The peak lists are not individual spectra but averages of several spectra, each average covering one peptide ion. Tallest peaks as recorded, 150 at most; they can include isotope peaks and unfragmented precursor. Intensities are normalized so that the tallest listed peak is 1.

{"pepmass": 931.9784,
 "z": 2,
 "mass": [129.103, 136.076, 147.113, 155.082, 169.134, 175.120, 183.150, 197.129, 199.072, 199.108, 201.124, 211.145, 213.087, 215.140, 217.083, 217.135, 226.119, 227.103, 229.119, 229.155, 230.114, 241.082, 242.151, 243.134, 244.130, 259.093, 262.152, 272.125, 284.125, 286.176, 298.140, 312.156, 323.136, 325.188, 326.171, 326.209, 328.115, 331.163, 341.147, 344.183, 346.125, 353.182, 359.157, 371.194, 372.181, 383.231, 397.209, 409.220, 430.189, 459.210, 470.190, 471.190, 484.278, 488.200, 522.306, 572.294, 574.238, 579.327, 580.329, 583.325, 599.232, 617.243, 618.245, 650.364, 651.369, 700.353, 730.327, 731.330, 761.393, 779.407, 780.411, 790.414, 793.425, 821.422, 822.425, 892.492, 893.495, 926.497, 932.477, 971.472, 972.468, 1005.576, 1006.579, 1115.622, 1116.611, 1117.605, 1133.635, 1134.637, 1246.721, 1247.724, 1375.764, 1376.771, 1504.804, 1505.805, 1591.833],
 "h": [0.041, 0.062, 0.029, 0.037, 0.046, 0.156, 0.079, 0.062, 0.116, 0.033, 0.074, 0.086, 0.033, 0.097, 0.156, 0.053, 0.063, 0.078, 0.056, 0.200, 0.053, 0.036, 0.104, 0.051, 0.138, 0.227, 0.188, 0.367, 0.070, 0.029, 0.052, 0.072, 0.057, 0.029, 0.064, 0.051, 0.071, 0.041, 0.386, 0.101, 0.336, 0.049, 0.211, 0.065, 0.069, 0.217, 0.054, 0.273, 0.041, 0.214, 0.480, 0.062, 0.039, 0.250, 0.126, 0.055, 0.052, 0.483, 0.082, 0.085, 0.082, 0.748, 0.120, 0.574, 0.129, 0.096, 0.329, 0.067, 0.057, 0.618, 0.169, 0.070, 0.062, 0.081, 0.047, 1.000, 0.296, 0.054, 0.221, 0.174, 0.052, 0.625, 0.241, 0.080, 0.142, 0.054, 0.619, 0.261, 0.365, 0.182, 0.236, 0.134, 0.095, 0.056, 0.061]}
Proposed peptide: [Carbamyl]-DLSEELQILEAGLFSR (99%)
Chemical formula: C81H131N21O29 | Monoisotopic mass: 1861.9422 Da | Intensity explained: 82% | Bonds covered: 14 of 15 | Protein: DNA-directed RNA polymerase subunit beta (rpoB, P0A8V2) | Protein positions: 959-974 | Species: Escherichia coli | Stretches of unproven order: D1-L2
Ion assignments: [(175.120, "y(1)"), (199.072, "SE-H2O internal"), (201.124, "LS internal"), (215.140, "EL-CO internal"), (217.083, "SE internal"), (241.082, "EE-H2O internal"), (242.151, "LQ internal"), (243.134, "EL internal"), (244.130, "a(2)"), (259.093, "EE internal"), (262.152, "y(2)"), (272.125, "b(2)"), (328.115, "SEE-H2O internal"), (331.163, "a(3)"), (341.147, "b(3)-H2O"), (346.125, "SEE internal"), (353.182, "ELQ-H2O internal"), (359.157, "b(3)"), (371.194, "ELQ internal"), (372.181, "EEL internal"), (409.220, "y(3)"), (459.210, "LSEE internal"), (470.190, "b(4)-H2O"), (471.190, "b(4)-H2O+i"), (484.278, "ELQI internal"), (488.200, "b(4)"), (522.306, "y(4)"), (579.327, "y(5)"), (580.329, "y(5)+i"), (599.232, "b(5)-H2O"), (617.243, "b(5)"), (618.245, "b(5)+i"), (650.364, "y(6)"), (651.369, "y(6)+i"), (730.327, "b(6)"), (731.330, "b(6)+i"), (761.393, "y(7)-H2O"), (779.407, "y(7)"), (780.411, "y(7)+i"), (892.492, "y(8)"), (893.495, "y(8)+i"), (971.472, "b(8)"), (972.468, "b(8)+i"), (1005.576, "y(9)"), (1006.579, "y(9)+i"), (1115.622, "y(10)-H2O"), (1116.611, "y(10)-NH3"), (1117.605, "y(10)-NH3+i"), (1133.635, "y(10)"), (1134.637, "y(10)+i"), (1246.721, "y(11)"), (1247.724, "y(11)+i"), (1375.764, "y(12)"), (1376.771, "y(12)+i"), (1504.804, "y(13)"), (1505.805, "y(13)+i"), (1591.833, "y(14)")]

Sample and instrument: In terms of species, the sample is from Escherichia coli. Peptides were fragmented with HCD.